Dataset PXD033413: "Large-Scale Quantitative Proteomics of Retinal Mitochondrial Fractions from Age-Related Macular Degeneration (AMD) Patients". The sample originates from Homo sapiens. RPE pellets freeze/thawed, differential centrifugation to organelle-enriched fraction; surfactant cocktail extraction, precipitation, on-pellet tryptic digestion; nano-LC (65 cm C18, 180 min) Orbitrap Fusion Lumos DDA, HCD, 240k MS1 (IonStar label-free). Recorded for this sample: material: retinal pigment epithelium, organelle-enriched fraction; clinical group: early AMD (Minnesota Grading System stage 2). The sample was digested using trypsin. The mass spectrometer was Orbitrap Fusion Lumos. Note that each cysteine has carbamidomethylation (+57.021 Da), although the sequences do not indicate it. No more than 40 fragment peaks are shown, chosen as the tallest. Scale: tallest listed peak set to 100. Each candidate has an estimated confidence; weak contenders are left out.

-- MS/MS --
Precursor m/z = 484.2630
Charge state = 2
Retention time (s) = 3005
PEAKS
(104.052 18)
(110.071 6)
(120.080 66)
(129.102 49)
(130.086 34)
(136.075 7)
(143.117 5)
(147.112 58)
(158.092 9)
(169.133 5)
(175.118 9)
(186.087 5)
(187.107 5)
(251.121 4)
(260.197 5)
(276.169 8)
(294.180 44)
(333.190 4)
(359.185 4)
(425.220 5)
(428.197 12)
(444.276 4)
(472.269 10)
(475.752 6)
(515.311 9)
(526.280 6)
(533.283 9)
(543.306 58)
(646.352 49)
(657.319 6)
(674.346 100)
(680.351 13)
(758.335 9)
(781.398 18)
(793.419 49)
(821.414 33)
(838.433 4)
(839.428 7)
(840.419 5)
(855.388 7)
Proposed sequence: RAMLAMFK
Estimated probability: 0.99
Other possibilities: nothing close
Modifications: none; Molecular formula: C43H74N12O9S2; Mass error: -3.0 ppm; Share of listed intensity explained: 80%; Bonds covered: 5 of 7; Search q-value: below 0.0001; Protein: Visual pigment-like receptor peropsin (RRH, O14718); Taxon: Homo sapiens; Stretches of unproven order: R1-M3
Peak assignments: 674.346: b6 | 120.080: Imm-F | 543.306: b5 | 147.112: y1 | 129.102: y1-H2O | 793.419: a7 | 646.352: a6 | 294.180: y2 | 130.086: y1-NH3 | 821.414: b7 | 104.052: Imm-M | 472.269: b4 | 515.311: a5 | 276.169: y2-H2O | 657.319: b6-NH3 | 475.752: p-NH3^2+ | 526.280: b5-NH3 | 425.220: y3 | 359.185: b3 | 444.276: a4